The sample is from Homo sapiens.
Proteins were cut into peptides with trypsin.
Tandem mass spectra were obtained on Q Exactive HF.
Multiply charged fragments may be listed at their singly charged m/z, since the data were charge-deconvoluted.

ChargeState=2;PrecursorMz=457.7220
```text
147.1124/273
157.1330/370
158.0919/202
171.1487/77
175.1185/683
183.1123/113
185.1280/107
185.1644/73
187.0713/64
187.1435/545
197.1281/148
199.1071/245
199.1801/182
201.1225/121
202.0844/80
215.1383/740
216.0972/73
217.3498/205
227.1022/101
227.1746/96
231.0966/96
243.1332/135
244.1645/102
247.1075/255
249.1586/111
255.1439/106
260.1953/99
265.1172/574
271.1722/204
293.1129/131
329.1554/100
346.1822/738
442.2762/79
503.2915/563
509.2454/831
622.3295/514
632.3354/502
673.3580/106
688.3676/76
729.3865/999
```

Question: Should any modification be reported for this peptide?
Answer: No modification to report.

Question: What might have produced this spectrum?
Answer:
1) EYLYGGGR [0.98]

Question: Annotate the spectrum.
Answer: 509.2454 (y5); 346.1822 (y4); 175.1185 (y1); 265.1172 (a2); 622.3295 (y6); 158.0919 (y1-17); 293.1129 (b2); 329.1554 (y4-17)

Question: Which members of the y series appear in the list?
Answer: y1, y4, y5 and y6.

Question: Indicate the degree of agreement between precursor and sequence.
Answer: Referenced to the computed m/z of 457.7220, the error is +0.1 ppm.